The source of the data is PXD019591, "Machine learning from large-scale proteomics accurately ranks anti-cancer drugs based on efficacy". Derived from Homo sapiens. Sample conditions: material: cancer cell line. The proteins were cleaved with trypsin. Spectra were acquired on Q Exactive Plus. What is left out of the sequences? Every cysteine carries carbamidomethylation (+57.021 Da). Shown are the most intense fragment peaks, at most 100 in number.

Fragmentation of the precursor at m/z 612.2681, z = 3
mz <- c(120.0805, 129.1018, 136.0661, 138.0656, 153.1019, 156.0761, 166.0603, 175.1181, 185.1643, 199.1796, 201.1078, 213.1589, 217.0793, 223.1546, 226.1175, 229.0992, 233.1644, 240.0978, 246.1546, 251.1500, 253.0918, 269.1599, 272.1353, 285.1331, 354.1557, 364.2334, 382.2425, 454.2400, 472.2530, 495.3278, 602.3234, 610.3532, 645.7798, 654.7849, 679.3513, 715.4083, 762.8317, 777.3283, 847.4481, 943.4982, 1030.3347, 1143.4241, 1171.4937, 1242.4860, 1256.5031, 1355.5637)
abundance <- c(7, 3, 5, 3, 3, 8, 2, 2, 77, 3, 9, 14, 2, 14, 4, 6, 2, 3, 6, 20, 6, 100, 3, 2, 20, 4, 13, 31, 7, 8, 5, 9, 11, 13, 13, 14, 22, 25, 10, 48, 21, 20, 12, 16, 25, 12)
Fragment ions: 120.0805 -> immonium F, 185.1643 -> a2, 213.1589 -> b2, 251.1500 -> y2-H2O, 253.0918 -> int HD, 269.1599 -> y2, 285.1331 -> int FH, 364.2334 -> y3-H2O, 382.2425 -> y3, 495.3278 -> y4, 610.3532 -> y5, 645.7798 -> y11-H3PO4(2+), 762.8317 -> y13-H3PO4(2+), 1242.4860 -> b11-H3PO4, 1355.5637 -> b12-H3PO4
Interpretation: LVSFHDDS(+79.97)DEDLLHI - 45%; or LVS(+79.97)FHDDSDEDLLHI - 45%
Same sequence; the site is what is uncertain.
Source protein: Cation-independent mannose-6-phosphate receptor (IGF2R, P11717)
Location: 2477-2491
Organism: Homo sapiens
Neutral mass: 1833.782 Da